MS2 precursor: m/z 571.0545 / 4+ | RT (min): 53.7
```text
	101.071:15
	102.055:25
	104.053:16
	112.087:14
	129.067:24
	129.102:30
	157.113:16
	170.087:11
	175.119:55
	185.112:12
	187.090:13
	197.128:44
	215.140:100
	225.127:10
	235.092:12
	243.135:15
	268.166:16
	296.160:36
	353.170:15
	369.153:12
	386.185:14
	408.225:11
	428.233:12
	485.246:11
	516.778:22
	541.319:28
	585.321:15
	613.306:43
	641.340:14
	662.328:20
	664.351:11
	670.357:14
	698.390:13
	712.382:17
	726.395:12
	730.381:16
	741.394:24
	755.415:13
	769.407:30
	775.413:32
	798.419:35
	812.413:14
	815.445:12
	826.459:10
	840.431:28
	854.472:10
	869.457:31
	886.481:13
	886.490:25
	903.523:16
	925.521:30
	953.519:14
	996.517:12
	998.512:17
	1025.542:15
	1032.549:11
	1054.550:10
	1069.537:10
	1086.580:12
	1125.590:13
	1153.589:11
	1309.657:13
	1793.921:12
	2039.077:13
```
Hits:
- ELAGVNDRVQLAEAGAELNRR [good]
PTMs: none
Monoisotopic mass: 2280.1935 Da
Matched intensity: 43%
Bond coverage: 6 of 20
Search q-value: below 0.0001
Protein match: Bifunctional protein GlmU (glmU, Q8NRU8)
Residues: 234-254
Organism: Corynebacterium glutamicum
Ion assignments: [(101.071, "imm. Q"), (102.055, "a1"), (112.087, "imm. R-NH3"), (175.119, "y1"), (215.140, "a2"), (225.127, "b2-H2O"), (243.135, "b2"), (296.160, "b3-H2O"), (408.225, "y7++"), (428.233, "y3-NH3"), (485.246, "internal-VNDR"), (541.319, "y4-NH3"), (664.351, "y12++"), (670.357, "y5-NH3"), (741.394, "y6-NH3"), (798.419, "y7-NH3"), (815.445, "y7"), (869.457, "y8-NH3"), (886.481, "y8"), (998.512, "y9-NH3"), (1069.537, "y10-NH3"), (1086.580, "y10"), (1793.921, "y16-H2O"), (2039.077, "y19")]

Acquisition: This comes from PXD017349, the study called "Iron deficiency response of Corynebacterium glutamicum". Sample origin: Corynebacterium glutamicum ATCC 13032. Cells disrupted by bead beating; soluble proteins digested in solution with trypsin; ultrafiltered through a 10 kDa filter; nanoLC-MS/MS shotgun (DDA) and SWATH-MS on a TripleTOF 6600. The sample: strain: ATCC 13032; genotype: wild type; material: cells; medium: glucose minimal medium; time: late exponential phase; treatment: regular iron; dose: 36 µM iron. The peptides result from digestion with trypsin. Acquisition was done on TripleTOF 6600.